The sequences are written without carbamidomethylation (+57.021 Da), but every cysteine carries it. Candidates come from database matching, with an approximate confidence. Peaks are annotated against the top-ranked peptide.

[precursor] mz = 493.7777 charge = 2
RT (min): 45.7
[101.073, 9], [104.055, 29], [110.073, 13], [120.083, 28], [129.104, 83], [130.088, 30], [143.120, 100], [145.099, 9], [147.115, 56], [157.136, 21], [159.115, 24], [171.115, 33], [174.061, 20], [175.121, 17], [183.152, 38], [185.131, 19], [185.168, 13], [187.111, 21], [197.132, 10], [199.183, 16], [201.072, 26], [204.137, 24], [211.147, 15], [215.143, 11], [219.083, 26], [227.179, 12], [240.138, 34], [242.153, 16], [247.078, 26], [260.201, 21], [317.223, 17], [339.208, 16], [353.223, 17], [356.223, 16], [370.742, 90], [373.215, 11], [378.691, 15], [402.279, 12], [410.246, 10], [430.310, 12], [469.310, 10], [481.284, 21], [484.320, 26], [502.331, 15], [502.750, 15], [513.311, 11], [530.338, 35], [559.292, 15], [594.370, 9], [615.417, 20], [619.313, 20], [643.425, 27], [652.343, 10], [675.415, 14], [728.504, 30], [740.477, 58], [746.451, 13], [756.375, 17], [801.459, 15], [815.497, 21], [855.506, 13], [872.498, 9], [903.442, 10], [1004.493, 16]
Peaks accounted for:
101.07: Imm-Q
104.06: Imm-M
129.10: y_1-H2O
130.09: y_1-NH3
147.12: y_1
219.08: a_2
247.08: b_2
260.20: y_2
339.21: internal-PIQ
370.74: y_7^2
402.28: y_4
410.25: internal-PIQA
481.28: internal-PIQAA
513.31: y_5-NH3
530.34: y_5
594.37: internal-PIQAAL
643.43: y_6
740.48: y_7
855.51: y_8
Peptide call: MDPIQAALK (prob. 0.99)
Bond coverage: 7 of 8
Observed mass: 985.541 Da
Order not shown by the fragments: none
Probably mixed in: GALASLASVAK (2+, m/z 494.30): b_3 242.15, y_3 317.22, y_7 675.42, y_8 746.45

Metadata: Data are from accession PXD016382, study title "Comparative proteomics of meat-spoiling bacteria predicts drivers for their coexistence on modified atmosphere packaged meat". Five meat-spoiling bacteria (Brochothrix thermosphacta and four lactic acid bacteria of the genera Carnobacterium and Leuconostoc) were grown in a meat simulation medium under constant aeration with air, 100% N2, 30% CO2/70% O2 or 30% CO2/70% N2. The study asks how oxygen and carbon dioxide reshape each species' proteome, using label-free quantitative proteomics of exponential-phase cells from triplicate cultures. Conditions of this sample: material: bacterial cells; medium: meat simulation medium; time: exponential growth phase. Protein cleavage by trypsin. Recorded with HCD fragmentation (instrument: Q Exactive HF-X).